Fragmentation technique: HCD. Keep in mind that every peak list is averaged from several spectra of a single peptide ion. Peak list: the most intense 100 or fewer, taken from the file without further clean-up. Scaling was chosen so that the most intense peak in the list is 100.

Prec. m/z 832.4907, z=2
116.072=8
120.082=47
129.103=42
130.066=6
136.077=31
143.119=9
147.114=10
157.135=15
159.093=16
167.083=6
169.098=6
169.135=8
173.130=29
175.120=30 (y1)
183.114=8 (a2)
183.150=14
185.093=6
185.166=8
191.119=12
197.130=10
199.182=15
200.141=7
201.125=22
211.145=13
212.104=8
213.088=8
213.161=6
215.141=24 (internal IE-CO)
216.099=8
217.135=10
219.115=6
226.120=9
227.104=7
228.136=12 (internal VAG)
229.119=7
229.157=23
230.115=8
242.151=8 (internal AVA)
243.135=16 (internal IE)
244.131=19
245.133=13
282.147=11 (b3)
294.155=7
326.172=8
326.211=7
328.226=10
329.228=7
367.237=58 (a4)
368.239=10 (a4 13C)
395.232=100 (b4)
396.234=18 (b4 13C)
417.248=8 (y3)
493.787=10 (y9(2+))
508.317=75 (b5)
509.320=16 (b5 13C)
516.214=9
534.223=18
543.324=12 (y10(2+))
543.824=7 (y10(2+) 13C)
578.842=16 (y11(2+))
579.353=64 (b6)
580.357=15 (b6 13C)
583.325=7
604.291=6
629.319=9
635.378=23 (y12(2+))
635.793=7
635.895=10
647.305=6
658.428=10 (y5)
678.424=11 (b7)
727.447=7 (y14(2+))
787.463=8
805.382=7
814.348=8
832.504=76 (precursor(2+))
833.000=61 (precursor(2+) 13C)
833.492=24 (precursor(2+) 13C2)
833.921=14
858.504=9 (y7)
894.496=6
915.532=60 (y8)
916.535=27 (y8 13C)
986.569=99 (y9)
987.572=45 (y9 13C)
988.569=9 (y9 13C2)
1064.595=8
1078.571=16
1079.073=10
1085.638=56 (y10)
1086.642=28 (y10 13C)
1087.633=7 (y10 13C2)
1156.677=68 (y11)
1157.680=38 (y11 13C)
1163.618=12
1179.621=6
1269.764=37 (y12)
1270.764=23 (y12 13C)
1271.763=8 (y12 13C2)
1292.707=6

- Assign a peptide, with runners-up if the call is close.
  Q[Gln->pyro-Glu]VAILAVAGAEKIIER
P(correct): 99%
Not ruled out: none found

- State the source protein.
  ATP synthase subunit b (atpF, P0ABA0), residues 123 to 138.

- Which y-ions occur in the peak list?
  y1, y3, y5, y7, y8, y9, y10, y11, y12 and y14.